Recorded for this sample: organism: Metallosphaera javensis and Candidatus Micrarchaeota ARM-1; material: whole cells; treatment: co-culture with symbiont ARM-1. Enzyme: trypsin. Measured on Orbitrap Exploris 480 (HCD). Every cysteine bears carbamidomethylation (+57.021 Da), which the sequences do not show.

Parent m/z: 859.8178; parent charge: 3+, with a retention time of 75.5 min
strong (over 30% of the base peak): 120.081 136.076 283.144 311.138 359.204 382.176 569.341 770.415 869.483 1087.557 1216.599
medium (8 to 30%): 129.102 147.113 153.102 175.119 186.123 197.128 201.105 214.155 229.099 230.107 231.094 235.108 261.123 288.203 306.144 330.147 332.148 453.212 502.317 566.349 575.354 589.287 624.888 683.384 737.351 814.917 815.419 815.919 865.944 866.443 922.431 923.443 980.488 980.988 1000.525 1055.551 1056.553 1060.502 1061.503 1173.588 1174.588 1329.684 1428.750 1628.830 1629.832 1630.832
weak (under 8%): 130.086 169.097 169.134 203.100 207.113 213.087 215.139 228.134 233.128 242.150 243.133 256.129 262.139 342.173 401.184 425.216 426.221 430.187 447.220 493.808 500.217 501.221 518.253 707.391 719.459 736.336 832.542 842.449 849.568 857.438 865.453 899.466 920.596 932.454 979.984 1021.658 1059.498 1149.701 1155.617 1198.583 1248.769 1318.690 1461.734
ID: QLGKPVILATQVLESMVSNPLPSR
Chance of being right: 99%
Modifications: none; Intensity explained: 26%; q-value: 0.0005; Stretches of unproven order: Q1-L2, G3-A9, T10-Q11, P20-L21, P22-S23
Assignments: 175.12 = y(1); 214.16 = a(2); 228.13 = y(4)-NH3++; 242.15 = b(2); 359.20 = y(3); 502.32 = b(10)-H2O++; 566.35 = b(11)-H2O++; 569.34 = y(5); 575.35 = b(11)++; 624.89 = b(12)++; 683.38 = y(6); 770.42 = y(7); 869.48 = y(8); 920.60 = b(9); 1000.53 = y(9); 1087.56 = y(10); 1149.70 = b(11); 1198.58 = y(11)-H2O; 1216.60 = y(11); 1248.77 = b(12); 1329.68 = y(12); 1428.75 = y(13)